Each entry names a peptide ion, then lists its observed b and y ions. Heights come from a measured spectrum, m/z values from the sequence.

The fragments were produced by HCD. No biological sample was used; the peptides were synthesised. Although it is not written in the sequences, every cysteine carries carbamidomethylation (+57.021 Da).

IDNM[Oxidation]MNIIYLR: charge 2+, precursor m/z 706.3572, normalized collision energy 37
175.1190	578	y1
229.1183	236	b2
288.2030	259	y2
343.1612	298	b3
451.2664	772	y3
490.1966	80	b4
564.3504	805	y4
677.4344	505	y5
735.2800	35	b6
791.4774	999	y6
922.5179	891	y7
1069.5533	41	y8
1183.5962	42	y9
1298.6232	46	y10

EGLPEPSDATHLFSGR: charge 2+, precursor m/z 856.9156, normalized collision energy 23
175.1190	6	y1
187.0713	25	b2
232.1404	8	y2
300.1554	26	b3
319.1725	27	y3
397.2082	6	b4
466.2408	42	y4
526.2507	55	b5
579.3250	18	y5
594.2938	179	y11^2+
658.8151	7	y12^2+
707.3415	999	y13^2+
716.3839	24	y6
763.8835	65	y14^2+
792.3943	35	y15^2+
817.4315	19	y7
825.3625	18	b8
888.4686	32	y8
896.3996	8	b9
997.4473	11	b10
1003.4955	14	y9
1090.5276	14	y10
1134.5062	10	b11
1187.5803	215	y11
1247.5902	75	b12
1316.6229	23	y12
1394.6587	16	b13
1413.6757	80	y13

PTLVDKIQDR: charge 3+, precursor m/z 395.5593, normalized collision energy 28
175.1190	164	y1
199.1077	205	b2
209.6059	3	y3^2+
266.1479	56	y4^2+
290.1459	76	y2
312.1918	74	b3
330.1954	151	y5^2+
384.2367	24	b7^2+
387.7089	245	y6^2+
411.2602	48	b4
418.2045	495	y3
437.2431	533	y7^2+
493.7851	771	y8^2+
505.7795	6	b9^2+
526.2871	88	b5
531.2885	388	y4
544.3090	999	y9^2+
654.3821	44	b6
659.3835	172	y5
774.4105	404	y6
873.4789	238	y7
986.5629	8	y8

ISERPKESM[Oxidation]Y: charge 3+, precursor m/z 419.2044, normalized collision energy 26
182.0812	61	y1
201.1234	26	b2
243.6372	2	b4^2+
329.1166	9	y2
416.1486	9	y3
463.7237	14	y7^2+
486.2671	9	b4
528.2449	100	y8^2+
537.7661	49	b9^2+
571.7610	999	y9^2+
770.3389	12	y6

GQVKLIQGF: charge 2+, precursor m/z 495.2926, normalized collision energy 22
166.0863	395	y1
186.0873	592	b2
223.1077	999	y2
285.1557	191	b3
320.2130	14	b6^2+
351.1663	252	y3
384.2423	106	b7^2+
412.7531	107	b8^2+
413.2507	71	b4
464.2504	45	y4
466.7818	11	y8^2+
526.3348	124	b5
577.3344	45	y5
639.4188	510	b6
705.4294	402	y6
767.4774	888	b7
804.4978	626	y7
824.4988	299	b8